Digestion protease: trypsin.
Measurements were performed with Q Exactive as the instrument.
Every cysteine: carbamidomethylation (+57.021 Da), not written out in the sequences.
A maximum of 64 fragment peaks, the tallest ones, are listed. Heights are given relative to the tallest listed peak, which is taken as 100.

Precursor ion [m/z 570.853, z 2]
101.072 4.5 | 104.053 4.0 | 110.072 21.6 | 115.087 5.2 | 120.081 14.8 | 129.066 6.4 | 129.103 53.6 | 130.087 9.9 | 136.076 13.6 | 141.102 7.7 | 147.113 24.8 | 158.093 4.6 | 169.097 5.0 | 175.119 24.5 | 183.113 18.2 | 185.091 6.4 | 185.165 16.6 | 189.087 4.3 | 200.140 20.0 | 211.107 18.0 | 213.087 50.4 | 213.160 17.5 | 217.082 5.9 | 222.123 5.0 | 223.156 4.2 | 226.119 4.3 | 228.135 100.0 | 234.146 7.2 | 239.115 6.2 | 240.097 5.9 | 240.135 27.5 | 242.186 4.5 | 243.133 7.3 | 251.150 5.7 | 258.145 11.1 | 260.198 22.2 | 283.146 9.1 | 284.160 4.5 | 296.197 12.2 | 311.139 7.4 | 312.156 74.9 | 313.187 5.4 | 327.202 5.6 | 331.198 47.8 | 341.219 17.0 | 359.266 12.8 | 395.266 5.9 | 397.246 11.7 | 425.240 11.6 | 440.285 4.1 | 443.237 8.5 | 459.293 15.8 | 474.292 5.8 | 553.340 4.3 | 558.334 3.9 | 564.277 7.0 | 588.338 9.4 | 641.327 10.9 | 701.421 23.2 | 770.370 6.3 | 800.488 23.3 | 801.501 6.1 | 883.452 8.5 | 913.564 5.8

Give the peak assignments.
* 147.113 = y(1) +K
* 234.146 = y(2) +S
* 331.198 = y(3) +P
* 459.293 = y(4) +K
* 588.338 = y(5) +E
* 701.421 = y(6) +I
* 800.488 = y(7) +V
* 228.135 = b(2) +LN
* 341.219 = b(3) +I
* 440.285 = b(4) +V
* 129.103 = y(1)-18
* 130.087 = y(1)-17
* 313.187 = y(3)-18
* 211.107 = b(2)-17
* 397.246 = b(7)-17^2
* 200.140 = a(2)
* 327.202 = NIV internal

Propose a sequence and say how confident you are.
LNIVIEKPSK
Reliability: 0.99

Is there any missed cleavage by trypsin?
No site was missed.

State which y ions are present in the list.
y1, y2, y3, y4, y5, y6 and y7.